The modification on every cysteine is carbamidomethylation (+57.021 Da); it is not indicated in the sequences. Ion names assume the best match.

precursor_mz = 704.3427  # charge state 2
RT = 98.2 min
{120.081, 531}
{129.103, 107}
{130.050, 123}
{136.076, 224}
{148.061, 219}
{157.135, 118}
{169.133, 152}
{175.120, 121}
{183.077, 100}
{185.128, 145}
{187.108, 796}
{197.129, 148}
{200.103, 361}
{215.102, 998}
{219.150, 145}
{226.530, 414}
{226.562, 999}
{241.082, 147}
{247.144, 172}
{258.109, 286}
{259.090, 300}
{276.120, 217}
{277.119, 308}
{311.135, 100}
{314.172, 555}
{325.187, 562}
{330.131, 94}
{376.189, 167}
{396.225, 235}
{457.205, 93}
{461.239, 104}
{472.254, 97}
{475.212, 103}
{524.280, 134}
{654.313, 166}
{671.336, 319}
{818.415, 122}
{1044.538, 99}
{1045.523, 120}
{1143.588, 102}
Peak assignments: 120.08 (immonium F) | 130.05 (y1-H2O) | 148.06 (y1) | 169.13 (internal-PV-CO) | 187.11 (a2) | 197.13 (internal-PV) | 200.10 (internal-QA) | 215.10 (b2) | 219.15 (internal-VF-CO) | 247.14 (internal-VF) | 258.11 (y2-H2O) | 259.09 (y2-NH3) | 276.12 (y2) | 277.12 (internal-FE) | 314.17 (b3) | 325.19 (internal-PVQ) | 330.13 (y3-NH3) | 376.19 (internal-VFE) | 396.23 (internal-PVQA) | 457.21 (y4-H2O) | 461.24 (b4) | 472.25 (internal-FPVQ) | 475.21 (y4) | 524.28 (internal-PVQAQ) | 654.31 (y6-NH3) | 671.34 (y6)
What it could be:
1) DVVFEFPVQAQE	almost certain
Theoretical neutral mass: 1406.6718 Da | Precursor error: -0.7 ppm | Explained intensity: 72% | Bond coverage: 7 of 11 | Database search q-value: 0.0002 | Measured neutral mass: 1406.671 Da | Residues the ladder does not order: D1-V2, E5-F6, P7-V8, Q9-A10

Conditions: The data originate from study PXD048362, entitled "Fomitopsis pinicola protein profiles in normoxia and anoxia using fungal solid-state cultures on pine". Sample species: Fomitopsis pinicola. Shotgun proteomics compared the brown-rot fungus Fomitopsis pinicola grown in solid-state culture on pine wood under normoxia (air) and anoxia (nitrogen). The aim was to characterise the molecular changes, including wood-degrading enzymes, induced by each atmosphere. Proteolysis was carried out with trypsin. Recorded on Orbitrap Exploris 480.